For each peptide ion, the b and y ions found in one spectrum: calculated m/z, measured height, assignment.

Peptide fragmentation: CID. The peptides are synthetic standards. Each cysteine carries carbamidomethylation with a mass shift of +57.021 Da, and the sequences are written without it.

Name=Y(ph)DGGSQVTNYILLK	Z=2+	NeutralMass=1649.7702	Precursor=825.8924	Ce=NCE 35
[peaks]
* 260.197:7 (y2)
* 359.064:4 (b2)
* 373.281:19 (y3)
* 416.085:6 (b3)
* 473.107:9 (b4)
* 482.297:1 (y8²⁺)
* 486.365:16 (y4)
* 546.327:7 (y9²⁺)
* 560.139:5 (b5)
* 589.843:7 (y10²⁺)
* 618.353:10 (y11²⁺)
* 646.864:19 (y12²⁺)
* 649.428:25 (y5)
* 688.197:18 (b6)
* 704.378:12 (y13²⁺)
* 763.471:44 (y6)
* 787.266:63 (b7)
* 864.519:100 (y7)
* 888.313:11 (b8)
* 963.587:45 (y8)
* 1002.356:10 (b9)
* 1091.646:26 (y9)
* 1165.420:12 (b10)
* 1178.678:13 (y10)
* 1235.699:10 (y11)
* 1278.504:18 (b11)
* 1292.721:10 (y12)
* 1391.588:16 (b12)
* 1407.748:4 (y13)
* 1504.672:29 (b13)
//

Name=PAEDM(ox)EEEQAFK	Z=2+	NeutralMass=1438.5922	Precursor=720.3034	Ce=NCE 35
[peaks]
* 294.181:25 (y2)
* 298.140:19 (b3)
* 365.218:25 (y3)
* 413.167:67 (b4)
* 493.277:26 (y4)
* 514.224:4 (y8²⁺)
* 560.202:11 (b5)
* 571.737:2 (y9²⁺)
* 622.320:39 (y5)
* 636.258:3 (y10²⁺)
* 671.777:17 (y11²⁺)
* 689.245:85 (b6)
* 751.362:40 (y6)
* 818.287:29 (b7)
* 880.405:39 (y7)
* 947.330:25 (b8)
* 1027.440:100 (y8)
* 1075.388:19 (b9)
* 1142.467:51 (y9)
* 1146.426:35 (b10)
* 1271.510:54 (y10)
* 1293.494:17 (b11)
* 1342.547:23 (y11)
//

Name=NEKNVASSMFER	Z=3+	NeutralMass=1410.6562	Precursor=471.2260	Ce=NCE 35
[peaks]
* 175.119:6 (y1)
* 226.119:9 (y3²⁺)
* 244.093:9 (b2)
* 291.639:6 (y4²⁺)
* 293.153:6 (b5²⁺)
* 304.162:9 (y2)
* 328.672:69 (b6²⁺)
* 335.155:12 (y5²⁺)
* 372.188:22 (b3)
* 378.671:38 (y6²⁺)
* 414.189:6 (y7²⁺)
* 415.704:12 (b8²⁺)
* 451.230:100 (y3)
* 463.724:9 (y8²⁺)
* 481.224:12 (b9²⁺)
* 554.758:6 (b10²⁺)
* 582.270:34 (y4)
* 584.793:19 (y10²⁺)
* 585.299:34 (b5)
* 619.280:9 (b11²⁺)
* 649.314:6 (y11²⁺)
* 656.336:25 (b6)
* 669.302:22 (y5)
* 743.368:9 (b7)
* 756.334:72 (y6)
* 830.400:9 (b8)
//

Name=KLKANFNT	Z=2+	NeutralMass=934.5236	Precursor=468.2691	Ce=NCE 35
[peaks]
* 234.108:20 (y2)
* 242.186:43 (b2)
* 351.719:11 (b6²⁺)
* 370.281:26 (b3)
* 381.177:11 (y3)
* 404.222:9 (y7²⁺)
* 408.740:76 (b7²⁺)
* 441.318:7 (b4)
* 495.220:7 (y4)
* 555.361:26 (b5)
* 566.257:15 (y5)
* 694.352:52 (y6)
* 702.430:54 (b6)
* 807.436:100 (y7)
* 816.473:30 (b7)
//

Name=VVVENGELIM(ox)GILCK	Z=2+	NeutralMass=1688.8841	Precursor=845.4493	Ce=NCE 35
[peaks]
* 298.213:5 (b3)
* 307.143:17 (y2)
* 420.228:60 (y3)
* 425.730:2 (y7²⁺)
* 427.255:8 (b4)
* 482.272:2 (y8²⁺)
* 533.312:7 (y4)
* 541.298:6 (b5)
* 590.333:50 (y5)
* 598.320:4 (b6)
* 632.325:4 (y11²⁺)
* 696.847:12 (y12²⁺)
* 727.362:8 (b7)
* 737.368:100 (y6)
* 746.381:61 (y13²⁺)
* 795.915:5 (y14²⁺)
* 850.453:8 (y7)
* 953.530:25 (b9)
* 963.537:41 (y8)
* 1092.579:11 (y9)
* 1100.566:26 (b10)
* 1149.601:31 (y10)
* 1157.587:6 (b11)
* 1263.644:25 (y11)
* 1270.671:45 (b12)
* 1383.755:20 (b13)
* 1392.686:18 (y12)
* 1491.755:8 (y13)
* 1543.786:9 (b14)
//

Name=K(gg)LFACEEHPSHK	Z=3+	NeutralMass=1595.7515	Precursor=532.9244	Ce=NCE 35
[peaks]
* 234.632:1 (y4²⁺)
* 284.172:1 (y2)
* 303.161:5 (y5²⁺)
* 356.229:39 (b2)
* 367.686:5 (b5²⁺)
* 371.204:3 (y3)
* 432.204:5 (y7²⁺)
* 468.257:30 (y4)
* 496.729:5 (b7²⁺)
* 503.298:34 (b3)
* 512.219:16 (y8²⁺)
* 547.738:24 (y9²⁺)
* 565.258:31 (b8²⁺)
* 574.335:6 (b4)
* 605.315:6 (y5)
* 613.785:2 (b9²⁺)
* 621.272:100 (y10²⁺)
* 657.301:3 (b10²⁺)
* 677.814:12 (y11²⁺)
* 725.830:43 (b11²⁺)
* 734.365:2 (b5)
* 863.408:14 (b6)
* 992.451:7 (b7)
* 1023.431:1 (y8)
* 1129.510:2 (b8)
//

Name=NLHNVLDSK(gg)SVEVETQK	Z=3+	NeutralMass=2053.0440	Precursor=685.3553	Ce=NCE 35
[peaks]
* 228.134:2 (b2)
* 240.122:2 (b4²⁺)
* 253.134:2 (y4²⁺)
* 275.171:3 (y2)
* 365.193:13 (b3)
* 367.190:2 (y6²⁺)
* 376.219:22 (y3)
* 403.711:2 (b7²⁺)
* 416.724:8 (y7²⁺)
* 447.227:4 (b8²⁺)
* 460.240:3 (y8²⁺)
* 479.236:9 (b4)
* 505.262:30 (y4)
* 568.296:25 (b9²⁺)
* 578.305:42 (b5)
* 581.309:21 (y9²⁺)
* 604.330:62 (y5)
* 611.812:29 (b10²⁺)
* 624.825:43 (y10²⁺)
* 661.347:23 (b11²⁺)
* 691.389:31 (b6)
* 725.868:14 (b12²⁺)
* 733.373:85 (y6)
* 738.881:16 (y12²⁺)
* 775.402:17 (b13²⁺)
* 788.415:14 (y13²⁺)
* 806.416:60 (b7)
* 832.441:53 (y7)
* 839.923:17 (b14²⁺)
* 845.436:35 (y14²⁺)
* 890.447:10 (b15²⁺)
* 893.448:20 (b8)
* 913.966:68 (y15²⁺)
* 919.473:100 (y8)
* 954.477:18 (b16²⁺)
* 970.508:7 (y16²⁺)
* 1135.585:4 (b9)
* 1161.611:4 (y9)
* 1222.617:2 (b10)
* 1248.643:2 (y10)
* 1321.686:1 (b11)
* 1363.670:1 (y11)
//

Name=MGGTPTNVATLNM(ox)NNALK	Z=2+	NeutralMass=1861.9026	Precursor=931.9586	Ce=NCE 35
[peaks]
* 331.234:3 (y3)
* 347.138:3 (b4)
* 444.191:2 (b5)
* 445.277:4 (y4)
* 545.239:2 (b6)
* 553.287:1 (y10²⁺)
* 559.320:7 (y5)
* 659.282:3 (b7)
* 659.843:2 (y12²⁺)
* 706.355:12 (y6)
* 710.367:1 (y13²⁺)
* 758.350:74 (b8)
* 809.417:10 (y15²⁺)
* 820.398:74 (y7)
* 829.387:14 (b9)
* 837.928:4 (y16²⁺)
* 866.438:3 (y17²⁺)
* 1034.530:53 (y9)
* 1043.519:11 (b11)
* 1105.567:100 (y10)
* 1157.562:2 (b12)
* 1204.635:20 (y11)
* 1304.597:2 (b13)
* 1318.678:12 (y12)
* 1419.726:3 (y13)
* 1516.779:28 (y14)
* 1532.683:2 (b15)
* 1603.720:2 (b16)
* 1716.804:5 (b17)
//

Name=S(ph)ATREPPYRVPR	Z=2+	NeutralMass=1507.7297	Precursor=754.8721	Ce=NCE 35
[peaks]
* 272.172:2 (y2)
* 371.240:4 (y3)
* 394.232:3 (y6²⁺)
* 442.759:7 (y7²⁺)
* 491.705:5 (b8²⁺)
* 496.192:3 (b4)
* 507.280:5 (y8²⁺)
* 527.341:35 (y4)
* 585.331:14 (y9²⁺)
* 619.290:10 (b10²⁺)
* 625.234:54 (b5)
* 635.854:12 (y10²⁺)
* 667.816:6 (b11²⁺)
* 671.373:28 (y11²⁺)
* 690.405:30 (y5)
* 722.287:11 (b6)
* 787.457:2 (y6)
* 884.510:100 (y7)
* 982.403:3 (b8)
* 1013.553:5 (y8)
* 1237.573:3 (b10)
* 1334.625:5 (b11)
//